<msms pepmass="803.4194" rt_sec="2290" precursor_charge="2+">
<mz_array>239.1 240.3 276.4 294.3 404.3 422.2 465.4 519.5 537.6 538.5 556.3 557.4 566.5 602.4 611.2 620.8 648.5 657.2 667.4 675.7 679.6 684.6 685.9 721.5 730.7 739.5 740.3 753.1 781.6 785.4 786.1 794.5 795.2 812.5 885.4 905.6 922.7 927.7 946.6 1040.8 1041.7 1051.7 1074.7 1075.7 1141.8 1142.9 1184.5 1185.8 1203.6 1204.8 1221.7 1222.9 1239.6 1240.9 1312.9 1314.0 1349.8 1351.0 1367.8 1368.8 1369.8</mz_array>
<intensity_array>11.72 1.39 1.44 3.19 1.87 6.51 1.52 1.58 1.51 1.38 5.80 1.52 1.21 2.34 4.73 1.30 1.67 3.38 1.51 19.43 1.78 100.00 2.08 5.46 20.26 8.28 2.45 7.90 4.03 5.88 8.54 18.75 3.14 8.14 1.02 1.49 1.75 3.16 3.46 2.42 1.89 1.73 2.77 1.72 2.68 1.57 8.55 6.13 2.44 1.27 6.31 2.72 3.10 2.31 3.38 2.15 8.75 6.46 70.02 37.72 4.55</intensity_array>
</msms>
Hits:
1) THPETLDKFDKFK - confident
Chemical formula: C74H112N18O22 | Explained intensity: 69%
What each peak is: 239.1 b2 | 294.3 y2 | 422.2 y3 | 675.7 y11-H2O^2 | 684.6 y5 or y11^2 | 730.7 b12^2 | 753.1 y12^2 | 812.5 y6 | 927.7 y7 | 1040.8 y8 | 1041.7 y8 M+1 | 1141.8 y9 | 1142.9 y9 M+1 | 1184.5 b10 | 1312.9 b11 | 1314.0 b11 M+1 | 1349.8 y11-H2O | 1367.8 y11 | 1368.8 y11 M+1

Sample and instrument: Protease used: trypsin. Low-resolution MS/MS; allow 0.5 m/z on fragment masses.